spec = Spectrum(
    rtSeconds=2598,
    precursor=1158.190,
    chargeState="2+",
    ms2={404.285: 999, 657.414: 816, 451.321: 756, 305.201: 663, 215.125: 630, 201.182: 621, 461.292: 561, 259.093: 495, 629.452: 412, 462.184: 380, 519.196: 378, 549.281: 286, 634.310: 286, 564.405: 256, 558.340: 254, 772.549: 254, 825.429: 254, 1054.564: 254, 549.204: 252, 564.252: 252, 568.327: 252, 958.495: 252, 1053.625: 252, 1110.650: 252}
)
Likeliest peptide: (itraq8)-VGPVPWLGPQTDEAIK(itraq8)
Est. probability: 90%
Modified residues: an iTRAQ 8-plex tag on the N-terminus and an iTRAQ 8-plex tag on K16 | Matched intensity: 33%
Fragment annotation:
451.32	y1
564.41	y2
404.29	b1
657.41	b4
1053.63	b7
1110.65	b8

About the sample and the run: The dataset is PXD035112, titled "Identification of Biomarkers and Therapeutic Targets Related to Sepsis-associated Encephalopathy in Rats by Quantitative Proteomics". The analysed material came from Rattus norvegicus. Experimental condition: strain: Sprague-Dawley; material: whole brain tissue; time: 24 h after surgery; mixed groups: cecal ligation and puncture sepsis and sham surgery. The proteins had been digested by trypsin. Acquired on TripleTOF 5600.